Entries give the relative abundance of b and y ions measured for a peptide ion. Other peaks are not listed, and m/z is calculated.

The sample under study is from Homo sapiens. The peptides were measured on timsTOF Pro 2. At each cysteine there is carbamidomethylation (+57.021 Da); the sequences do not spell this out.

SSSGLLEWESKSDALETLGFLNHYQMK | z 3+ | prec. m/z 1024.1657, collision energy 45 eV
353.67 (57) [y5 2+]
406.21 (45) [y3]
432.21 (49) [b5]
540.77 (100) [y8 2+]
545.29 (16) [b6]
569.28 (51) [y4]
569.28 (16) [y9 2+]
625.82 (64) [y10 2+]
674.34 (80) [b7]
676.34 (64) [y11 2+]
706.33 (14) [y5]
795.89 (29) [b15 2+]
797.41 (13) [y13 2+]
820.38 (29) [y6]
832.93 (13) [y14 2+]
860.41 (99) [b16 2+]
860.41 (12) [b8]
910.93 (84) [b17 2+]
933.46 (12) [y7]
967.47 (13) [b18 2+]
989.46 (25) [b9]
1041.52 (90) [y18 2+]
1076.49 (12) [b10]
1080.53 (30) [y8]
1106.04 (37) [y19 2+]
1126.06 (12) [b21 2+]
1137.55 (58) [y9]
1199.08 (63) [y20 2+]
1250.64 (49) [y10]
1251.61 (65) [b23 2+]
1263.60 (25) [y21 2+]
1320.14 (46) [y22 2+]
1333.14 (69) [b24 2+]
1351.68 (75) [y11]
1397.17 (58) [b25 2+]
1406.64 (12) [b13]
1462.69 (30) [b26 2+]
1477.68 (14) [b14]

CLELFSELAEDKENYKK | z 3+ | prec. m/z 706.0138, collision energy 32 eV
274.12 (43) [b2]
275.21 (99) [y2]
403.16 (88) [b3]
405.23 (68) [y6 2+]
438.27 (37) [y3]
462.74 (73) [y7 2+]
527.26 (63) [y8 2+]
552.31 (99) [y4]
562.78 (100) [y9 2+]
619.32 (23) [y10 2+]
663.32 (11) [b5]
681.36 (10) [y5]
683.85 (41) [y11 2+]
727.36 (86) [y12 2+]
800.90 (54) [y13 2+]
809.45 (27) [y6]
857.44 (23) [y14 2+]
879.39 (77) [b7]
921.96 (91) [y15 2+]
978.50 (11) [y16 2+]
992.48 (10) [b8]
1053.52 (37) [y8]
1124.56 (45) [y9]
1237.64 (13) [y10]
1453.72 (20) [y12]

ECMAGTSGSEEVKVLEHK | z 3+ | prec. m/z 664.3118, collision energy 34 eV
284.17 (31) [y2]
290.08 (33) [b2]
377.23 (45) [y6 2+]
526.30 (43) [y4]
599.33 (42) [y10 2+]
625.37 (85) [y5]
627.84 (100) [y11 2+]
650.23 (46) [b6]
671.35 (26) [y12 2+]
721.88 (95) [y13 2+]
750.39 (73) [y14 2+]
753.46 (38) [y6]
785.91 (16) [y15 2+]
1341.70 (10) [y12]

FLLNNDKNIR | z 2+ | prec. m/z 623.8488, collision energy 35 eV
374.24 (9) [b3]
530.34 (100) [y4]
645.37 (22) [y5]
759.41 (61) [y6]
873.45 (63) [y7]
986.54 (21) [y8]
1099.62 (38) [y9]

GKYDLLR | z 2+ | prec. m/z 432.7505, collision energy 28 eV
349.19 (39) [b3]
401.29 (59) [y3]
516.31 (100) [y4]
679.38 (72) [y5]
690.38 (26) [b6]